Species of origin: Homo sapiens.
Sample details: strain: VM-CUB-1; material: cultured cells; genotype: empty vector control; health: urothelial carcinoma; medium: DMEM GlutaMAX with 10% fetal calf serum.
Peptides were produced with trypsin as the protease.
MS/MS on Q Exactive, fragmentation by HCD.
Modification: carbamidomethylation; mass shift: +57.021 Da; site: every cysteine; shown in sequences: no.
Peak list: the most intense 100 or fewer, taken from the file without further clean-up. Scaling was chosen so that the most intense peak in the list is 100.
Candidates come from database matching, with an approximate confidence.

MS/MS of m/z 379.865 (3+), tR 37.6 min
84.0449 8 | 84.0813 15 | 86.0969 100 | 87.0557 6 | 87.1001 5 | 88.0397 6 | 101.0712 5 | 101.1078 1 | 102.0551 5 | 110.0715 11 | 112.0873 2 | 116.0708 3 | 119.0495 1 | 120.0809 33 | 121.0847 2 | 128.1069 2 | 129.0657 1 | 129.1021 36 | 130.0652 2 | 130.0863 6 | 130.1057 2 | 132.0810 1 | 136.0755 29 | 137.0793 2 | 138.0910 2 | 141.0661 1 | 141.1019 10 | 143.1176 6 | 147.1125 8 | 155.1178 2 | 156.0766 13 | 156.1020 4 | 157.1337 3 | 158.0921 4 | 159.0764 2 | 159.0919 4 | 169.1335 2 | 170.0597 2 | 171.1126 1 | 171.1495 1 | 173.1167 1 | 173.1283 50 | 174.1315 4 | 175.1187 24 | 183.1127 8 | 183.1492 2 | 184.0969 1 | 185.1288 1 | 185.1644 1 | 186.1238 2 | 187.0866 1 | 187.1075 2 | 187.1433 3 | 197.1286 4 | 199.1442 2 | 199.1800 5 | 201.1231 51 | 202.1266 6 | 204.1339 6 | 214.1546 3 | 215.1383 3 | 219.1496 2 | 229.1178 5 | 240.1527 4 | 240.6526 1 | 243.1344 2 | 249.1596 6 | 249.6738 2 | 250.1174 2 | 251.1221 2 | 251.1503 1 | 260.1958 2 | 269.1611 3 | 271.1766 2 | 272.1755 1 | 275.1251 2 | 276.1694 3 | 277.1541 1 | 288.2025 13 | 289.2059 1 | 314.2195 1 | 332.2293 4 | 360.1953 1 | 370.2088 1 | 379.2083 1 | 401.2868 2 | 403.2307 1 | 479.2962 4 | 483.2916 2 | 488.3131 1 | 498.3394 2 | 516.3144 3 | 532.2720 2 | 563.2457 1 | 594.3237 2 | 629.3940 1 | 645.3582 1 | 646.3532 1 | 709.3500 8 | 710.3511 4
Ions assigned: y1 at 147.1125, y2 at 204.1339, y3 at 332.2293, y4 at 479.2962, y4++ at 240.1527, y5 at 594.3237, y6 at 709.3500, b2 at 229.1178, y1-H2O at 129.1021, y1-NH3 at 130.0863, y2-H2O at 186.1238, y2-NH3 at 187.1075, y3-H2O at 314.2195, a1 at 88.0397, a2 at 201.1231, internal FK at 276.1694, immonium K-NH3 at 84.0813, immonium L/I at 86.0969, immonium K at 101.1078, immonium F at 120.0809, immonium L/I isotope at 87.1001, immonium F isotope at 121.0847, y1-H2O isotope at 130.1057, a2 isotope at 202.1266, y4++ isotope at 240.6526, y6 isotope at 710.3511
Plausible peptides:
1) DLSLDDFKGK	0.99
Formula: C50H80N12O18 | Monoisotopic mass: 1136.5714 Da | Intensity explained: 50% | From protein: Thioredoxin-dependent peroxide reductase, mitochondrial (PRDX3, P30048) | Protein's organism: Homo sapiens